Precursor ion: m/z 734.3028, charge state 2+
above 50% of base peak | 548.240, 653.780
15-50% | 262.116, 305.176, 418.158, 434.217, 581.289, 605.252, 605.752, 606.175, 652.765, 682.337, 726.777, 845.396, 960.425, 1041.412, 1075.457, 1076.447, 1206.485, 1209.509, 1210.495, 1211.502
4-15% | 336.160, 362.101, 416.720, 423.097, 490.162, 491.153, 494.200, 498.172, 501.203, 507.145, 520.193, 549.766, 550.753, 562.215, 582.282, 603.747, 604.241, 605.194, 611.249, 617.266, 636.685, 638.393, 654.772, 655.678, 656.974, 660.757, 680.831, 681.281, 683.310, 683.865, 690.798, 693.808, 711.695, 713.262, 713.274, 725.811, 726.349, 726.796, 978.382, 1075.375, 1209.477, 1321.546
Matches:
#1 FNMDDYTFESAK (confidence 99%)
Theoretical neutral mass: 1466.6024 Da; Matched intensity: 32%; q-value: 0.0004; Peptide ends: one end was not made by the enzyme; Order taken from the database: S10-K12
Ion assignments: 262.116 b(2) | 305.176 y(3) | 362.101 internal MDD | 434.217 y(4) | 490.162 b(4)-H2O | 491.153 b(4)-NH3 | 581.289 y(5) | 603.747 y(10)^2 | 605.194 b(5)-H2O | 606.175 b(5)-NH3 | 660.757 y(11)^2 | 682.337 y(6) | 845.396 y(7) | 960.425 y(8) | 1075.457 y(9) | 1206.485 y(10)

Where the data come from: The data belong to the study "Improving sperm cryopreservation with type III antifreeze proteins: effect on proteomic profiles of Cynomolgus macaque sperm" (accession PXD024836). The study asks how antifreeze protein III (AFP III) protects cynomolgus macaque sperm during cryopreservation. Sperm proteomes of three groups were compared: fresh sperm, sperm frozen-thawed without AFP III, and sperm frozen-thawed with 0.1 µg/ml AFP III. The sample was digested using trypsin. Tandem mass spectra were obtained on timsTOF Pro.